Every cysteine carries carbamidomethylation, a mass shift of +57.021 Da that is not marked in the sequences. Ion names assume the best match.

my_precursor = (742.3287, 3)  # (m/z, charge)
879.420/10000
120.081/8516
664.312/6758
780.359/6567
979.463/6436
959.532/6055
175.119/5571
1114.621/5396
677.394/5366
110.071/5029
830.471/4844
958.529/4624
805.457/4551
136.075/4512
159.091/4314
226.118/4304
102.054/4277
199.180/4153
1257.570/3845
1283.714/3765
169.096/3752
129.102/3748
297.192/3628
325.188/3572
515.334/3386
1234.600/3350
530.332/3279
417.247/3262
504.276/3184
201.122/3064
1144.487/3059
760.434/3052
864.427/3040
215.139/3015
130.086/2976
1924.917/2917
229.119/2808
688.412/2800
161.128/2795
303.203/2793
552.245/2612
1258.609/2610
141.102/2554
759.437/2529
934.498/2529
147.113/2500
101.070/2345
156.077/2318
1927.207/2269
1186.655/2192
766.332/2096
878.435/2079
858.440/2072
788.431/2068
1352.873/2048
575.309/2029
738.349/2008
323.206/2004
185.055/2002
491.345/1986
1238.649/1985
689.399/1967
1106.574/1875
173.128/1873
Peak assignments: y1 at 175.119 | y3 at 417.247 | y4 at 504.276 | y5 at 664.312 | y7 at 864.427 | y8 at 979.463 | b2 at 229.119 | a2 at 201.122 | imm Q at 101.070 | imm E at 102.054
Candidate: VEN(+0.98)GSLCDQEIDSICSIER [85%]; else VENGSLCDQ(+0.98)EIDSICSIER [5%]
PTMs: deamidation on N3
Elemental formula: C88H145N25O38S2
Calculated mass: 2223.9624 Da
Share of listed intensity explained: 18%
Backbone bonds with an ion: 7 of 18
Protein match: Phosphatidylinositol 3,4,5-trisphosphate 3-phosphatase and dual-specificity protein phosphatase PTEN (PTEN, P60484)
Neutral mass: 2223.964 Da
Residues the ladder does not order: V1-E2, N3-I11, S13-I14, I17-E18

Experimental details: Sample: Homo sapiens. Sample details: strain: MCF-7; material: cells; health: breast cancer cell line; extract: anti-Flag affinity purification. Protease for the digest: trypsin. Spectra were acquired by HCD fragmentation; the instrument was Q Exactive.